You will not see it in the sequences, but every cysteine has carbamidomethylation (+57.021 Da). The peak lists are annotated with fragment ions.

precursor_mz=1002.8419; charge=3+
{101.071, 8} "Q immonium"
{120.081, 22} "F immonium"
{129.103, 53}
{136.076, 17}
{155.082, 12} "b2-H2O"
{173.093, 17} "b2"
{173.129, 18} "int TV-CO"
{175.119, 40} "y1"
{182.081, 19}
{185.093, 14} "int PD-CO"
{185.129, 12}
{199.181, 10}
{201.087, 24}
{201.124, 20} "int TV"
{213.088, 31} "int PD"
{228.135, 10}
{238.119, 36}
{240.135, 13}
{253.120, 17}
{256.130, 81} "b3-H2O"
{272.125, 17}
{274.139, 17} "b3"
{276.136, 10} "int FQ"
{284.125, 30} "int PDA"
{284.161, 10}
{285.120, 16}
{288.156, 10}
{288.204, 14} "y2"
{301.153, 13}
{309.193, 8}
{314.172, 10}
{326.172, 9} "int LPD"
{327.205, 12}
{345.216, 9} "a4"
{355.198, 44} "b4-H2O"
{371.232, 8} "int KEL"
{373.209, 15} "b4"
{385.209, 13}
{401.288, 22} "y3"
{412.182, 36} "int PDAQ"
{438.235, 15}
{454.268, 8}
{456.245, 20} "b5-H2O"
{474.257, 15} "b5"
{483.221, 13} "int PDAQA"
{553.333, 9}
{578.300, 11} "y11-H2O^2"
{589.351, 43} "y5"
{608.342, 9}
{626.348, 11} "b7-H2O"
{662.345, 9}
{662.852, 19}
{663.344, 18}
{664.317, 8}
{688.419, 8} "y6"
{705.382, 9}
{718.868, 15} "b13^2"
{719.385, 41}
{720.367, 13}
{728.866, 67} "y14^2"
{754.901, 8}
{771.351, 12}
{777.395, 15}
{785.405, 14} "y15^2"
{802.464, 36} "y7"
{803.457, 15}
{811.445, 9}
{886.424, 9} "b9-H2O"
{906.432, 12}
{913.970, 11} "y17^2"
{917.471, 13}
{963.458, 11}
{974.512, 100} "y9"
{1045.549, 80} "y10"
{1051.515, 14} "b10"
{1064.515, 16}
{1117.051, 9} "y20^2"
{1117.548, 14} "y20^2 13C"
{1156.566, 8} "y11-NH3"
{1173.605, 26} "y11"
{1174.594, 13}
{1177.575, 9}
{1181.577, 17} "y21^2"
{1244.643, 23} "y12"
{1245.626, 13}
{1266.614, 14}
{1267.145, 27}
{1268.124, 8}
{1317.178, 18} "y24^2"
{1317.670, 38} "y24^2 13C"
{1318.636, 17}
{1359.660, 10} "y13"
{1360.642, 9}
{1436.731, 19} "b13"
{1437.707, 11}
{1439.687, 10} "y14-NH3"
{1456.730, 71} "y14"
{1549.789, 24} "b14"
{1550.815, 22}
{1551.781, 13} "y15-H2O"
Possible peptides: {"ATTVTGLEMFQKELPDAQAGDNVGMLLR isolated at M+1": "near certain"}
Mods: none; Formula: C129H213N35O43S2; Explained intensity: 63%; Residues whose order the peaks leave open: A1-T2, G6-L7, M9-F10, K12-E13, G20-D21, G24-M25

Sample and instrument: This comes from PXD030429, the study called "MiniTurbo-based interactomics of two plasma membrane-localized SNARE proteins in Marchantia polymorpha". Sample origin: Marchantia polymorpha. Proteolysis: trypsin. How were the spectra acquired? On Q Exactive, using HCD.